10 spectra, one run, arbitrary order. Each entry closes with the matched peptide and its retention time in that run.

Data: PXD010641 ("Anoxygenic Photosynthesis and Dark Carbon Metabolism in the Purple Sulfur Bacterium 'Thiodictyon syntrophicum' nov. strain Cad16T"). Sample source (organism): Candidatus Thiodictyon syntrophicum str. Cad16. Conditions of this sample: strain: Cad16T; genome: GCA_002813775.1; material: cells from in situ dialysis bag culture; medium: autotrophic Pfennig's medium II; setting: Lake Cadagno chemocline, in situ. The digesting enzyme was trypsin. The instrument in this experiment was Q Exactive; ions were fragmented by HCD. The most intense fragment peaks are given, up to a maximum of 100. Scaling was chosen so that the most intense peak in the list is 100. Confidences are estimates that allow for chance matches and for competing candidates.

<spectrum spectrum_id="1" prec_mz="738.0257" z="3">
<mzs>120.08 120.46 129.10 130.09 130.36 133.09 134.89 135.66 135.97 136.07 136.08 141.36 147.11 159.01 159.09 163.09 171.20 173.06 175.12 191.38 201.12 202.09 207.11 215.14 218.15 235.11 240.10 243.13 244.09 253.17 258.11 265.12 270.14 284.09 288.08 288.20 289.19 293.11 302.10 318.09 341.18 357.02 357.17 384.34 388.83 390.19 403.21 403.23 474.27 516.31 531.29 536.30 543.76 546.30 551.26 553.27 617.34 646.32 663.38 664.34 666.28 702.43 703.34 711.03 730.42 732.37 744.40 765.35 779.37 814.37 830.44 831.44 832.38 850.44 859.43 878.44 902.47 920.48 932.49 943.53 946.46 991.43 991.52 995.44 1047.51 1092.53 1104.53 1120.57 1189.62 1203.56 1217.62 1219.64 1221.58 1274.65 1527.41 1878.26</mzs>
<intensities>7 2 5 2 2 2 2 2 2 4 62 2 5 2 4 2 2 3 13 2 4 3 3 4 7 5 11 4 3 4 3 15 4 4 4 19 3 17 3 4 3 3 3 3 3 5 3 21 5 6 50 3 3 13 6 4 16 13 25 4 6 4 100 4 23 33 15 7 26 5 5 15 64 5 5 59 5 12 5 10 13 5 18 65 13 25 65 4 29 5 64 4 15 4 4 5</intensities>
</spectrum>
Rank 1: LRFEALSDDGLYEGDGGELR [99%]
Fragment matches:
y1	175.12
y2	288.20
y4	474.27
y5	531.29
y6	646.32
y7	703.34
y8	832.38
y9	995.44
b4	546.30
b5	617.34
b6	730.42
b8	932.49
b9	1047.51
b10	1104.53
b11	1217.62
y8-18	814.37
b2-17	253.17
b10-18^2+	543.76
a6	702.43
a11	1189.62
int DG	173.06
int LS	201.12
int EL-28	215.14
int EL	243.13
int GGE	244.09
int YE-28	265.12
int EGD-18	284.09
int DDG	288.08
int YE	293.11
int EGD	302.10
int SDD	318.09
int GGEL	357.17
immonium F	120.08
immonium Y	136.08
Elution time: 69.7 minutes

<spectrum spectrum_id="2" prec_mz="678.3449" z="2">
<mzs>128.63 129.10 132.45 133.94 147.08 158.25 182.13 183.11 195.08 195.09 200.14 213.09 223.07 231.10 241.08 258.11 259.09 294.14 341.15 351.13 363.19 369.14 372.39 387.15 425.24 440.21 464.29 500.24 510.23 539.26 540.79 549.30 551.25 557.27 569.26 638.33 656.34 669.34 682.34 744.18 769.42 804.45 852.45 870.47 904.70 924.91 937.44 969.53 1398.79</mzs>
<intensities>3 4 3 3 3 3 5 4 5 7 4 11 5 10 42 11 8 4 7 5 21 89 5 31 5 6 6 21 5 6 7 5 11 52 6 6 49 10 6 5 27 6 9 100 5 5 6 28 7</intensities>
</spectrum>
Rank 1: EEQVTIVGHTDK [99%]
Fragment matches:
y3	363.19
y4	500.24
y5	557.27
y6	656.34
y7	769.42
y8	870.47
y9	969.53
y10^2+	549.30
b2	259.09
b3	387.15
y1-18	129.10
y5-18	539.26
y6-18	638.33
y8-18	852.45
y10-17^2+	540.79
b2-18	241.08
b3-18	369.14
b5-18	569.26
b6-18	682.34
a2	231.10
prec-18^2+	669.34
int GH	195.09
int EQ	258.11
Elution time: 21.0 minutes

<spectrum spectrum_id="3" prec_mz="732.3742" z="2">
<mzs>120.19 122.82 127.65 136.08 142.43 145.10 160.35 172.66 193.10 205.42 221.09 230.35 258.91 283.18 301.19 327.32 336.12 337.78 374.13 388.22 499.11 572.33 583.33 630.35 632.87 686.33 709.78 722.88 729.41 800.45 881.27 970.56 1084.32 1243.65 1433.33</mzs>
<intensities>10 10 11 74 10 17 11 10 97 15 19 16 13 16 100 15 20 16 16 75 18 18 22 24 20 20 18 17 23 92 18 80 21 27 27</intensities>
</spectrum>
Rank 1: GYDSAGIAVLESPGK [99%]
Fragment matches:
y3	301.19
y4	388.22
y6	630.35
y7	729.41
y8	800.45
y10	970.56
y13	1243.65
b2	221.09
b3	336.12
y3-18	283.18
a2	193.10
immonium Y	136.08
Elution time: 59.3 minutes

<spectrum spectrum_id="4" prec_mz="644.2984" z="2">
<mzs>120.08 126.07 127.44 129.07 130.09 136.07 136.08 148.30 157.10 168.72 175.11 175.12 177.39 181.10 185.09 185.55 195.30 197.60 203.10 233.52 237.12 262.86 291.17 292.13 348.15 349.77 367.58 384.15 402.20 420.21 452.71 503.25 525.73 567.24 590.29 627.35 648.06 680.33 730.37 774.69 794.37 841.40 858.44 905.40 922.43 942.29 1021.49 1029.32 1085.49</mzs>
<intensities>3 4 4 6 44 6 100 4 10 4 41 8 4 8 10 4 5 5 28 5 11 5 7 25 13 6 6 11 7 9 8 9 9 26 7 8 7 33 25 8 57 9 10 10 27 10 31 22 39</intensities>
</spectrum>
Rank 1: TTYQNLM[+15.9949]EGSK [99%]
Fragment matches:
y3	291.17
y4	420.21
y5	567.24
y6	680.33
y7	794.37
y8	922.43
y9	1085.49
b2	203.10
y1-17	130.09
y4-18	402.20
y5-64	503.25
y7-64	730.37
y8-64	858.44
y8-17	905.40
y8-18^2+	452.71
y9-64	1021.49
b2-18	185.09
b3-18	348.15
a2	175.11
int YQ	292.13
immonium Y	136.08
Elution time: 20.3 minutes

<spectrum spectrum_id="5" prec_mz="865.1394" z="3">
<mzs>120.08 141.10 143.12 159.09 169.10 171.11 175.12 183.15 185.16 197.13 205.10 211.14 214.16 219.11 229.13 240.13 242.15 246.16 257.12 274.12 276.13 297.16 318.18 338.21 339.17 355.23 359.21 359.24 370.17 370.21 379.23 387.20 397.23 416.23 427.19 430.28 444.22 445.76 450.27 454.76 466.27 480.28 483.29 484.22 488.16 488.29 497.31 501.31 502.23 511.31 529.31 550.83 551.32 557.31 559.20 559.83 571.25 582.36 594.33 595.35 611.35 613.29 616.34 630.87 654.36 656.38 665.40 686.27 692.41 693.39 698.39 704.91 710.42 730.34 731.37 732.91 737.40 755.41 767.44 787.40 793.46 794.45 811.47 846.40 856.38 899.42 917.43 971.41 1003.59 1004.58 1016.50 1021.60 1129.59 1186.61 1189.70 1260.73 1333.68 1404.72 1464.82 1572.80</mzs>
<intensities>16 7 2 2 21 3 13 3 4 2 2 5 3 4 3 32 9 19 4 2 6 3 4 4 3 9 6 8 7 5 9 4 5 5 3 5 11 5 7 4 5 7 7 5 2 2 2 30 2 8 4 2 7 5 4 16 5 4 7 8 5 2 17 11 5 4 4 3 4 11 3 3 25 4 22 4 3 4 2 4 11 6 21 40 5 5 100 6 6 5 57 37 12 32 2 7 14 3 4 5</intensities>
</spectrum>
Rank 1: QLLQQVTPLPAAFGLVADDDAAIAR [99%]
Fragment matches:
y1	175.12
y2	246.16
y3	359.24
y4	430.28
y5	501.31
y6	616.34
y7	731.37
y8	846.40
y9	917.43
y10	1016.50
y11	1129.59
y12	1186.61
y13	1333.68
y14	1404.72
y16	1572.80
b2	242.15
b3	355.23
b4	483.29
b5	611.35
b6	710.42
b7	811.47
b9	1021.60
b11	1189.70
b12	1260.73
b14	1464.82
y2-17	229.13
y9-18	899.42
b3-17	338.21
b4-17	466.27
b5-17	594.33
b6-18	692.41
b6-17	693.39
b7-18	793.46
b7-17	794.45
b9-18	1003.59
b9-17	1004.58
a2	214.16
int PA-28	141.10
int GL-28	143.12
int PA	169.10
int GL	171.11
int PL-28	183.15
int FG	205.10
int PL	211.14
int AF	219.11
int PAA	240.13
int QQ	257.12
int AFG	276.13
int FGL	318.18
int LQQ	370.21
int PLPA	379.23
int PAAF	387.20
int PAAFG	444.22
int PLPAA	450.27
int PAAFGL	557.31
immonium F	120.08
Elution time: 94.4 minutes

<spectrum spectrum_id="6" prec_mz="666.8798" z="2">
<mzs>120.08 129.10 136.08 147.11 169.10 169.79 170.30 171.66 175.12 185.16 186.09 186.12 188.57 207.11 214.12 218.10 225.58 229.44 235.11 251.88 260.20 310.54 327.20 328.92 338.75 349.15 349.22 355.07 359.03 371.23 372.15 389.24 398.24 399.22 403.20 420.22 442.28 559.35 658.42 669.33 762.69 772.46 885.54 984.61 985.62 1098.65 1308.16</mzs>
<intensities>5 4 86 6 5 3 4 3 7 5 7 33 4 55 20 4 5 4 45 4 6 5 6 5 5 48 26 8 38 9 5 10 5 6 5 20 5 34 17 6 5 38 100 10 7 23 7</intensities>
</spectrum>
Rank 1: YANVLNVGLELK [99%]
Fragment matches:
y1	147.11
y2	260.20
y3	389.24
y5	559.35
y6	658.42
y7	772.46
y8	885.54
y9	984.61
y10	1098.65
b2	235.11
b3	349.15
y1-18	129.10
y3-18	371.23
a2	207.11
int AN	186.09
int NV-28	186.12
int NV	214.12
int NVL	327.20
int ANVL	398.24
int VGLE	399.22
immonium Y	136.08
Elution time: 73.8 minutes

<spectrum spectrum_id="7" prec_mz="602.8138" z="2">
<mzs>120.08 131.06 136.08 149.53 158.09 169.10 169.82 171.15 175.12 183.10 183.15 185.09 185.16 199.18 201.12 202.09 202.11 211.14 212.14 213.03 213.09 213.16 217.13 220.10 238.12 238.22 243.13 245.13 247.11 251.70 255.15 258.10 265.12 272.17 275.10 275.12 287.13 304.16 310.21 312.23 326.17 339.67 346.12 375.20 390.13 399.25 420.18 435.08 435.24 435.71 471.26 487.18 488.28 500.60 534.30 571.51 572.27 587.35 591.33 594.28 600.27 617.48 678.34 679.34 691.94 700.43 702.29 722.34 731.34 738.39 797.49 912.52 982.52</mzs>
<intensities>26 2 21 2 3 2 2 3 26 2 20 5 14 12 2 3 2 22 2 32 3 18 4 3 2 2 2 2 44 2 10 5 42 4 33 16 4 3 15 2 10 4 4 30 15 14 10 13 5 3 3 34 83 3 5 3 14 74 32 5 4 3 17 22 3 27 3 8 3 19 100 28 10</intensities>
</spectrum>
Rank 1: EYDPLVIAER [99%]
Fragment matches:
y1	175.12
y2	304.16
y3	375.20
y4	488.28
y5	587.35
y6	700.43
y7	797.49
y7^2+	399.25
y8	912.52
y1-17	158.09
y2-17	287.13
y4-17	471.26
b2-18	275.10
b3-18	390.13
b4-18	487.18
b5-18	600.27
a2	265.12
int PL-28	183.15
int DP-28	185.09
int LV-28	185.16
int PL	211.14
int DP	213.09
int LV	213.16
int PLV	310.21
int DPL	326.17
immonium Y	136.08
Elution time: 62.3 minutes

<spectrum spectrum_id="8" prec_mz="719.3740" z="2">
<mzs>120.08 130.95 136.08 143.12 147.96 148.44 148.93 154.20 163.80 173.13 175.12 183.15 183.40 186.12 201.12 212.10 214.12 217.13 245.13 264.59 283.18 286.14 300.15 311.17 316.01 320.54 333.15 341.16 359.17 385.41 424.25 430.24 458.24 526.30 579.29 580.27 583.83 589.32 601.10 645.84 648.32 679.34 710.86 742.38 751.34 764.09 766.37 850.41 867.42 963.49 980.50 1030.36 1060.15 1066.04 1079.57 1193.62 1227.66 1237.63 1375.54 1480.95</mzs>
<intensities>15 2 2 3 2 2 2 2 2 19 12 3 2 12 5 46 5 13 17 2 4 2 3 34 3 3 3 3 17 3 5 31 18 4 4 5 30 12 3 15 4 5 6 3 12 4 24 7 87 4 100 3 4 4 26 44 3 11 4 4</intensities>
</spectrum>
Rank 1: FPNVITSVEFER [99%]
Fragment matches:
y1	175.12
y4	580.27
y5	679.34
y6	766.37
y7	867.42
y8	980.50
y9	1079.57
y10	1193.62
y11^2+	645.84
b2	245.13
b3	359.17
b4	458.24
b3-18	341.16
a2	217.13
a4	430.24
prec-17^2+	710.86
int NV-28	186.12
int PN	212.10
int NV	214.12
int PNV	311.17
int PNVI	424.25
immonium F	120.08
Probable co-eluting peptide: DTMQLVGDFAGER, charge 2, m/z 719.84; its peaks: y5 579.29, y7 751.34, y8 850.41, y9 963.49
Elution time: 74.8 minutes

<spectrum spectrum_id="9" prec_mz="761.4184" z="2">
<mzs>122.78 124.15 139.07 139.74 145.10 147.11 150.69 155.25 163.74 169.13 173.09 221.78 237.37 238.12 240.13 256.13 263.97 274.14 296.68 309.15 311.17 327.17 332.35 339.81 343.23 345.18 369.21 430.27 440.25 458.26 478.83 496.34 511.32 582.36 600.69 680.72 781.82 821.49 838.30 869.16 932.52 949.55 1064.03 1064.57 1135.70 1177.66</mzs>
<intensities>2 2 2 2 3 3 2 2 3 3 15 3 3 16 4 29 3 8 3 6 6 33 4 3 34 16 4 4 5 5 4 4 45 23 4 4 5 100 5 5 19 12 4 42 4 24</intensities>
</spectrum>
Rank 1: ATTALDQPAAAPAPVK [99%]
Fragment matches:
y1	147.11
y3	343.23
y5	511.32
y6	582.36
y9	821.49
y10	949.55
y11	1064.57
y12	1177.66
b2	173.09
b3	274.14
b4	345.18
b5	458.26
y10-17	932.52
b3-18	256.13
b4-18	327.17
b5-18	440.25
a2	145.10
a5	430.27
int PAA	240.13
int PAAA	311.17
Elution time: 39.2 minutes

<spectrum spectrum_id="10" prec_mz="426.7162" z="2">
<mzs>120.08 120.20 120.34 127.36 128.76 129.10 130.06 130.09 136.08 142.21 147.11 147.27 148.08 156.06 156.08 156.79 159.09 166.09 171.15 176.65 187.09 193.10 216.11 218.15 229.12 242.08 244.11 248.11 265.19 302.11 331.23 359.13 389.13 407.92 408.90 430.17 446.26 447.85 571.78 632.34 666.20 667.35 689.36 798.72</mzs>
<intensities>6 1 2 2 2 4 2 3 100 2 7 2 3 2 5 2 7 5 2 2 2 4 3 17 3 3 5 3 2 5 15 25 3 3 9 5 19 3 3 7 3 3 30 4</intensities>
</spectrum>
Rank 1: YGWDIAK [99%]
Fragment matches:
y1	147.11
y2	218.15
y3	331.23
y4	446.26
y5	632.34
y6	689.36
y1-18	129.10
y1-17	130.09
a2	193.10
int GW-28	216.11
int DI	229.12
int GW	244.11
int WD	302.11
int GWD	359.13
immonium Y	136.08
immonium W	159.09
Elution time: 46.6 minutes